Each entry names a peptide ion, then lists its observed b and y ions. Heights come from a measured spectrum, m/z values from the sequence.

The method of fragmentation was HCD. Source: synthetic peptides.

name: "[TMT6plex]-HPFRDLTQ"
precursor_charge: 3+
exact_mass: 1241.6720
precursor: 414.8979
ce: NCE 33
ms2:
  147.076: 35  # y1
  184.118: 17  # b1 2+
  248.124: 4  # y2
  367.229: 71  # b1
  384.229: 7  # b4 2+
  438.732: 9  # y7 2+
  441.743: 100  # b5 2+
  498.285: 31  # b6 2+
  548.809: 25  # b7 2+
  632.336: 5  # y5
  779.405: 10  # y6
  876.457: 8  # y7

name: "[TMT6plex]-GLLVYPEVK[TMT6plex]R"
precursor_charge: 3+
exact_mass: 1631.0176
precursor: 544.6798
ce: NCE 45
ms2:
  175.119: 40  # y1
  266.692: 1  # y2 2+
  287.192: 26  # b1
  316.226: 12  # y3 2+
  400.276: 68  # b2
  429.274: 9  # y5 2+
  510.806: 5  # y6 2+
  513.360: 100  # b3
  532.377: 3  # y2
  560.340: 3  # y7 2+
  612.428: 52  # b4
  616.882: 4  # y8 2+
  631.445: 7  # y3
  673.424: 1  # y9 2+
  729.460: 3  # b9 2+
  760.488: 3  # y4
  775.492: 15  # b5
  857.541: 29  # y5
  1001.587: 4  # b7
  1020.604: 15  # y6
  1119.672: 9  # y7
  1232.756: 3  # y8

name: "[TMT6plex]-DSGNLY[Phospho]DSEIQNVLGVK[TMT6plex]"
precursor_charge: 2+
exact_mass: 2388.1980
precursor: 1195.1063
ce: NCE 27
ms2:
  345.197: 35  # b1
  376.276: 100  # y1
  432.229: 9  # b2
  475.344: 15  # y2
  489.251: 7  # b3
  532.366: 64  # y3
  603.294: 13  # b4
  645.450: 39  # y4
  716.378: 14  # b5
  744.518: 10  # y5
  858.561: 17  # y6
  959.407: 11  # b6
  986.620: 16  # y7
  1074.434: 56  # b7
  1099.704: 13  # y8
  1290.509: 8  # b9
  1315.778: 39  # y10
  1403.593: 14  # b10
  1531.651: 8  # b11
  1744.763: 12  # b13
  1857.847: 14  # b14

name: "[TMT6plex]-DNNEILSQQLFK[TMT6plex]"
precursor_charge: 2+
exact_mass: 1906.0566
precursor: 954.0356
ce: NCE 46
ms2:
  345.197: 43  # b1
  376.276: 29  # y1
  459.240: 25  # b2
  523.344: 19  # y2
  573.283: 47  # b3
  636.428: 8  # y3
  702.326: 100  # b4
  764.487: 3  # y4
  815.410: 29  # b5
  928.494: 10  # b6
  979.577: 2  # y6
  1015.526: 4  # b7
  1143.584: 2  # b8

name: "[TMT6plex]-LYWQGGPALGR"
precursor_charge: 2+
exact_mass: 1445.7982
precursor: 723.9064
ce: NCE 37
ms2:
  175.119: 43  # y1
  232.140: 15  # y2
  343.254: 100  # b1
  345.224: 7  # y3
  506.318: 70  # b2
  513.314: 13  # y5
  570.336: 12  # y6
  627.357: 43  # y7
  692.397: 43  # b3
  755.416: 33  # y8
  820.456: 25  # b4
  877.477: 15  # b5
  934.498: 50  # b6
  941.495: 46  # y9
  1031.551: 2  # b7
  1102.588: 21  # b8
  1104.558: 68  # y10
  1215.672: 4  # b9
  1272.694: 11  # b10

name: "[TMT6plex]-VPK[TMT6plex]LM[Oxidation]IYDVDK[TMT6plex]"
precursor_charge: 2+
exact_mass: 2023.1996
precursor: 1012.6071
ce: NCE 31
ms2:
  329.239: 97  # b1
  376.276: 99  # y1
  491.303: 12  # y2
  590.371: 49  # y3
  705.398: 6  # y4
  717.925: 5  # b8 2+
  767.459: 2  # b9 2+
  783.549: 11  # b3
  824.973: 6  # b10 2+
  848.491: 100  # y10 2+
  868.461: 10  # y5
  896.633: 11  # b4
  1128.581: 3  # y7
  1156.753: 6  # b6
  1241.665: 3  # y8
  1319.816: 2  # b7
  1434.843: 12  # b8
  1533.911: 2  # b9
  1598.923: 2  # y9
  1648.938: 11  # b10
  1695.976: 20  # y10

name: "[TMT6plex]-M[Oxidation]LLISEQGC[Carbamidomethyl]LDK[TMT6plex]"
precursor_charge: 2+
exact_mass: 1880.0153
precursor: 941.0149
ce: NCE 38
ms2:
  376.276: 100  # y1
  377.206: 15  # b1
  490.290: 12  # b2
  491.303: 17  # y2
  603.374: 17  # b3
  604.387: 12  # y3
  716.458: 9  # b4
  764.417: 5  # y4
  803.490: 2  # b5
  821.439: 20  # y5
  949.497: 13  # y6
  1078.540: 8  # y7
  1165.572: 30  # y8
  1278.656: 14  # y9
  1391.740: 5  # y10
  1504.824: 4  # y11